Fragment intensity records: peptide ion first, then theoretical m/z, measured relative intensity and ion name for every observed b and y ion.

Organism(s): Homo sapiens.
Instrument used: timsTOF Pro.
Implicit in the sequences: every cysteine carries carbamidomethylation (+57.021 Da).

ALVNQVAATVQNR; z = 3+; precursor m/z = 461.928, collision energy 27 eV
398.240[47%] = b4 | 417.220[45%] = y3
516.289[87%] = y4 | 526.298[43%] = b5
617.337[23%] = y5 | 688.374[54%] = y6
759.411[100%] = y7 | 858.479[50%] = y8

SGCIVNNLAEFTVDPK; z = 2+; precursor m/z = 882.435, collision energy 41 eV
244.166[68%] = y2 | 305.091[92%] = b3
359.193[49%] = y3 | 418.175[61%] = b4
458.261[36%] = y4 | 517.244[52%] = b5
559.309[77%] = y5 | 631.287[34%] = b6
706.377[42%] = y6 | 745.330[12%] = b7
835.420[48%] = y7 | 858.414[37%] = b8
906.457[100%] = y8 | 929.451[30%] = b9
1019.541[30%] = y9 | 1058.494[45%] = b10
1133.584[38%] = y10 | 1205.562[12%] = b11
1247.627[57%] = y11 | 1346.695[44%] = y12
1459.779[17%] = y13

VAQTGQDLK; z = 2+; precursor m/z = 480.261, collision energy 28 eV
260.197[76%] = y2 | 375.224[32%] = y3
560.304[45%] = y5 | 661.352[82%] = y6
789.410[100%] = y7 | 860.447[39%] = y8

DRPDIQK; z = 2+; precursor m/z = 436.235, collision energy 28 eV
369.188[11%] = b3 | 388.255[30%] = y3
484.215[79%] = b4 | 503.282[45%] = y4
597.299[100%] = b5 | 600.335[37%] = y5
725.358[52%] = b6

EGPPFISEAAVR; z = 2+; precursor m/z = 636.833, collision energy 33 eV
416.262[63%] = y4 | 545.304[42%] = y5
632.336[100%] = y6 | 641.329[57%] = b6
745.420[75%] = y7 | 892.489[73%] = y8
989.541[57%] = y9 | 1086.594[42%] = y10

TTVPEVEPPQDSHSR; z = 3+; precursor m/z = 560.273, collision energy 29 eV
262.151[61%] = y2 | 413.694[100%] = y7^2+
462.220[86%] = y8^2+ | 486.242[37%] = y4
576.276[85%] = y10^2+ | 601.269[41%] = y5
689.323[69%] = y12^2+ | 729.327[30%] = y6
756.377[61%] = b7 | 826.380[37%] = y7
923.433[74%] = y8 | 1052.476[35%] = y9
1151.544[54%] = y10

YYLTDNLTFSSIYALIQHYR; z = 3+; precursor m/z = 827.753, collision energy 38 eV
327.134[62%] = b2 | 338.182[77%] = y2
475.241[44%] = y3 | 541.266[70%] = b4
603.300[63%] = y4 | 716.384[59%] = y5
749.396[78%] = y12^2+ | 770.336[33%] = b6
799.920[85%] = y13^2+ | 829.468[29%] = y6
856.462[84%] = y14^2+ | 883.420[60%] = b7
900.505[30%] = y7 | 913.483[34%] = y15^2+
970.997[80%] = y16^2+ | 984.467[70%] = b8
1021.521[100%] = y17^2+ | 1063.568[36%] = y8
1078.063[83%] = y18^2+ | 1159.594[14%] = y19^2+
1263.684[61%] = y10 | 1350.716[28%] = y11
1418.684[22%] = b12 | 1497.785[54%] = y12
1598.833[34%] = y13

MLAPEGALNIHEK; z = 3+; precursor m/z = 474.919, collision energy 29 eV
245.132[55%] = b2 | 276.155[39%] = y2
316.169[44%] = b3 | 413.214[96%] = y3
413.222[72%] = b4 | 441.246[60%] = y8^2+
505.767[51%] = y9^2+ | 526.298[21%] = y4
554.293[85%] = y10^2+ | 574.300[26%] = b11^2+
589.812[57%] = y11^2+ | 640.341[50%] = y5
670.323[7%] = b7 | 753.425[74%] = y6
824.462[49%] = y7 | 881.484[100%] = y8
1010.527[28%] = y9 | 1010.534[36%] = b10
1107.579[24%] = y10

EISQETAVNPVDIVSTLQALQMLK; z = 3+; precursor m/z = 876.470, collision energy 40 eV
391.237[64%] = y3 | 519.296[63%] = y4
587.267[50%] = b5 | 632.380[48%] = y5
688.315[36%] = b6 | 703.417[83%] = y6
759.352[42%] = b7 | 831.476[48%] = y7
858.420[100%] = b8 | 944.560[62%] = y8
972.463[59%] = b9 | 1045.607[42%] = y9
1069.516[49%] = b10 | 1132.639[42%] = y10
1231.708[38%] = y11 | 1344.792[52%] = y12

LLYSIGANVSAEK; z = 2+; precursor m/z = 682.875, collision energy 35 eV
390.239[28%] = b3 | 477.271[27%] = b4
533.293[33%] = y5 | 647.336[45%] = y6
718.373[20%] = y7 | 775.394[44%] = y8
832.456[31%] = b8 | 888.479[100%] = y9
975.511[32%] = y10 | 1018.557[22%] = b10
1138.574[30%] = y11 | 1251.658[5%] = y12

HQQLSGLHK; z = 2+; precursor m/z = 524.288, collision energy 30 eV
284.172[75%] = y2 | 394.183[100%] = b3
654.393[75%] = y6 | 764.405[76%] = b7
782.452[48%] = y7 | 901.464[46%] = b8
910.510[56%] = y8

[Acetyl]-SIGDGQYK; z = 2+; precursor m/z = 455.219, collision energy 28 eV
310.176[41%] = y2 | 472.204[32%] = b5
610.283[53%] = y5 | 667.305[100%] = y6
780.389[44%] = y7